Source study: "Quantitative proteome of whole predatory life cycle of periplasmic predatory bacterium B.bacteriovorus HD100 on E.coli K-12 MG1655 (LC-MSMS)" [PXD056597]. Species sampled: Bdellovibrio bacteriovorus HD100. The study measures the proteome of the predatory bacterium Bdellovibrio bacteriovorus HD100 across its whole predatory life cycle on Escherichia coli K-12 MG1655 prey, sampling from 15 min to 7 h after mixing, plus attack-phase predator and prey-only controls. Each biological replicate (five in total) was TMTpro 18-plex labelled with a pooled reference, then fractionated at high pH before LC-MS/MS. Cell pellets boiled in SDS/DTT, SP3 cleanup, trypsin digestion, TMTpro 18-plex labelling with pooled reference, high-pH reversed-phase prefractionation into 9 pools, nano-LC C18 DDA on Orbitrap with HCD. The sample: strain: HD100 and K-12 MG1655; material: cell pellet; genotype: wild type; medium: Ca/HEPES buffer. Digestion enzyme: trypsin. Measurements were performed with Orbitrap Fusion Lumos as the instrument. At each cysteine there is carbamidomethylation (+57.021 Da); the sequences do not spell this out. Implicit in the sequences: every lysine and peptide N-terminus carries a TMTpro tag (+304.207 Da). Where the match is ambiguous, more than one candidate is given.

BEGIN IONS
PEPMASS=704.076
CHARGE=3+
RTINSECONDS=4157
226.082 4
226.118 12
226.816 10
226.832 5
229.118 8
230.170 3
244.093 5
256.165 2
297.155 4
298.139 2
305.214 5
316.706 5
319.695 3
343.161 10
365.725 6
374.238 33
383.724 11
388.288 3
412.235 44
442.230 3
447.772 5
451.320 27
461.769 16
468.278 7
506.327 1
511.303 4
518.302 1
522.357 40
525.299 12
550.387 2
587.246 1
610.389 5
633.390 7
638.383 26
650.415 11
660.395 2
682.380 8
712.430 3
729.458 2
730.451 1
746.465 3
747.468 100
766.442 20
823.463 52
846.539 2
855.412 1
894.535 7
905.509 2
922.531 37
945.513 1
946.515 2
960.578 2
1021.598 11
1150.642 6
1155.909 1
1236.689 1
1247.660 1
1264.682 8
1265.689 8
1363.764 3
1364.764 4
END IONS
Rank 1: YGIQGVVENVPQAK, probability 99%
Matched intensity: 78%
Backbone bonds with an ion: 13 of 13
Neutral mass: 2109.206 Da
Residues whose order the peaks leave open: none
Matched peaks:
mz,ion
226.082,int EN-H2O
226.118,int PQ
229.118,int VE
244.093,int EN
256.165,int GVV
297.155,int PQA
305.214,tag ion
343.161,int VEN
365.725,y4-NH3^2
374.238,y4^2
442.230,int VVEN
451.320,y1
468.278,b1
522.357,y2
525.299,b2
610.389,a3
633.390,y3-NH3
638.383,b3
650.415,y3
729.458,y4-H2O
747.468,y4
766.442,b4
823.463,b5
846.539,y5
894.535,a6
905.509,b6-NH3
922.531,b6
960.578,y6
1021.598,b7
1150.642,b8
1236.689,a9
1247.660,b9-NH3
1264.682,b9
1265.689,b9 isotope
1363.764,b10
1364.764,b10 isotope